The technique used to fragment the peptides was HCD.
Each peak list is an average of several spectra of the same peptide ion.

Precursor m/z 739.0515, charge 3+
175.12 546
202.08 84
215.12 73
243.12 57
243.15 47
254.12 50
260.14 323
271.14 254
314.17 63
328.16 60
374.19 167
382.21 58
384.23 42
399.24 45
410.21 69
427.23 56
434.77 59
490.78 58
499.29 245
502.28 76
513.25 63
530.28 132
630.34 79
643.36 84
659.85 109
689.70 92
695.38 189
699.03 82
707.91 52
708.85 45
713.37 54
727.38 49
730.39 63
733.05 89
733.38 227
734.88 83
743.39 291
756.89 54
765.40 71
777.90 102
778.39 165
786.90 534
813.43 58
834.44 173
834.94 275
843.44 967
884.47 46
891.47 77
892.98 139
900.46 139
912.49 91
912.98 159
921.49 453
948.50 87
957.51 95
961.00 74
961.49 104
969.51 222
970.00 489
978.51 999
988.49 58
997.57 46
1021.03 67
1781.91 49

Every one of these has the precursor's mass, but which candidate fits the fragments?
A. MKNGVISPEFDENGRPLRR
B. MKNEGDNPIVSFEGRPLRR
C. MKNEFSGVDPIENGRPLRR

It is A, MKNGVISPEFDENGRPLRR. Matching the b and y ions to the spectrum gives 17 for A, 6 for B and 9 for C.

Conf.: 99%
Peak labels: 175.12 y1 +R; 434.77 y7²⁺; 997.57 y8 +E; 499.29 y8²⁺; 630.34 y10²⁺ +FD; 743.39 y12²⁺ +PE; 786.90 y13²⁺ +S; 843.44 y14²⁺ +I; 892.98 y15²⁺ +V; 921.49 y16²⁺ +G; 978.51 y17²⁺ +N; 695.38 y18³⁺ +K; 260.14 b2 +MK; 374.19 b3 +N; 530.28 b5 +GV; 643.36 b6 +I; 730.39 b7 +S; 1021.03 b18²⁺; 490.78 y8-NH3²⁺; 734.88 y12-NH3²⁺; 777.90 y13-H2O²⁺; 778.39 y13-NH3²⁺; 834.44 y14-H2O²⁺; 834.94 y14-NH3²⁺; 884.47 y15-NH3²⁺; 912.49 y16-H2O²⁺; 912.98 y16-NH3²⁺; 969.51 y17-H2O²⁺; 970.00 y17-NH3²⁺; 243.12 b2-NH3; 513.25 b5-NH3; 713.37 b7-NH3; 502.28 a5; 733.05 prec-H2O³⁺; 733.38 prec-NH3³⁺; 243.15 internal KN; 271.14 internal NGV; 384.23 internal NGVI; 399.24 internal KNGV